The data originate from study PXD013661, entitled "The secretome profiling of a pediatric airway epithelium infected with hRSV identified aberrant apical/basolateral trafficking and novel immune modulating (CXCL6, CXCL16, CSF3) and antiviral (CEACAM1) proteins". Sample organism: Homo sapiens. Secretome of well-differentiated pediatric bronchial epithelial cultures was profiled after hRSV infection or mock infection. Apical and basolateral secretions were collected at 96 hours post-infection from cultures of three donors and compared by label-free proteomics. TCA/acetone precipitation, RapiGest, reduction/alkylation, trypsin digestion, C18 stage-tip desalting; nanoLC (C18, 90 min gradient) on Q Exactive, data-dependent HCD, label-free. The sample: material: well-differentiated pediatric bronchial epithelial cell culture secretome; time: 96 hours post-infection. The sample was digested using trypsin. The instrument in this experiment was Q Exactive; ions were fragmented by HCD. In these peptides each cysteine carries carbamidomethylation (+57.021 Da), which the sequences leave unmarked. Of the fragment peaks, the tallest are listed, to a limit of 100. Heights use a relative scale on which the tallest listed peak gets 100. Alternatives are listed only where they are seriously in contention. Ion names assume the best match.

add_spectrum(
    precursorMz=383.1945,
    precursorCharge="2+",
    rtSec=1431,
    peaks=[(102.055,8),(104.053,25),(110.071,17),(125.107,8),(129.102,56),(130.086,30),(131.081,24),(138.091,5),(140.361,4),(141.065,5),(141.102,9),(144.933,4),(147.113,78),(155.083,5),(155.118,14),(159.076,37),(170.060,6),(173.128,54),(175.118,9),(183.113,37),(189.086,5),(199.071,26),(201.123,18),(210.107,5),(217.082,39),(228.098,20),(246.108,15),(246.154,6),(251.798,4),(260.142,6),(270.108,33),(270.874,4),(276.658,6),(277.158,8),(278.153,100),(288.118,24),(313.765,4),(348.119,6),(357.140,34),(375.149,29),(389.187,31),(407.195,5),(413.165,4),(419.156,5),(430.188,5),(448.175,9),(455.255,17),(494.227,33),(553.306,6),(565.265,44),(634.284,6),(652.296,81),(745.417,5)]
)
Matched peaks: imm E 102.06, imm M 104.05, y1-H2O 129.10, y1-NH3 130.09, SA-CO internal 131.08, SA-H2O internal 141.07, y1 147.11, SA internal 159.08, a2 173.13, b2-H2O 183.11, SE-CO internal 189.09, SE-H2O internal 199.07, b2 201.12, SE internal 217.08, SAS-H2O internal 228.10, SAS internal 246.11, y2-H2O 260.14, ASE-H2O internal 270.11, y2 278.15, ASE internal 288.12, SEM internal 348.12, SASE internal 375.15, y3-H2O 389.19, y3 407.20, ASEM internal 419.16, y4 494.23, y5 565.27, y6-H2O 634.28, y6 652.30
Putative peptide: LSASEMK (confidence 99%)
Mods: none
Elemental formula: C31H56N8O12S
Theoretical neutral mass: 764.3738 Da
Mass error: +0.8 ppm
Matched intensity: 82%
Backbone bonds with an ion: 6 of 6
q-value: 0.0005
Measured neutral mass: 764.374 Da
Order not shown by the fragments: none